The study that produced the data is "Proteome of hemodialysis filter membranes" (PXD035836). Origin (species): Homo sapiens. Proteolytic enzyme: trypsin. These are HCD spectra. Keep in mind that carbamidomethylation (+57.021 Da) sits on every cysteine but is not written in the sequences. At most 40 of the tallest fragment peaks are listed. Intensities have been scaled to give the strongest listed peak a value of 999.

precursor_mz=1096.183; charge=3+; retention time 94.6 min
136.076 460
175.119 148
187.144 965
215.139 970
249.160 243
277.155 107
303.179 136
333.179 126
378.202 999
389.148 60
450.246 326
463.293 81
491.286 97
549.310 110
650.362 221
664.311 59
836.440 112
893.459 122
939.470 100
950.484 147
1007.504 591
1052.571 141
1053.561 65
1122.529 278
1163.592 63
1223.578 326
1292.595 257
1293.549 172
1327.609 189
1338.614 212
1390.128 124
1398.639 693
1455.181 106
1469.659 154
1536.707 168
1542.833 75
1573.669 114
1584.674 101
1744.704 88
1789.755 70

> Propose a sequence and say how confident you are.
TIYLPDCRPLTVLCDMDTDGGGWTVFQR, firm

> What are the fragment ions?
175.119 y1
303.179 y2
450.246 y3
549.310 y4
650.362 y5
836.440 y6
893.459 y7
950.484 y8
1007.504 y9
1122.529 y10
1223.578 y11
1338.614 y12
1469.659 y13
1584.674 y14
1744.704 y15
1292.595 y22++
1398.639 y24++
1455.181 y25++
1536.707 y26++
215.139 b2
378.202 b3
491.286 b4
1542.833 b13
1390.128 y24-NH3++
187.144 a2
463.293 a4
249.160 internal-IY-CO
277.155 internal-IY
389.148 internal-LCD
136.076 imm(Y)

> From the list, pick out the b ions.
b2, b3, b4 and b13.

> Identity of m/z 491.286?
The peak at m/z 491.286 is the ion b4, which here means the first 4 residues (TIYL), charge 1+.

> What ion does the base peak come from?
m/z 378.202 is labelled b3, which refers to the first 3 residues (TIY), charge 1+.

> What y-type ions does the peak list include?
y1, y2, y3, y4, y5, y6, y7, y8, y9, y10, y11, y12, y13, y14, y15, y22, y24, y25 and y26.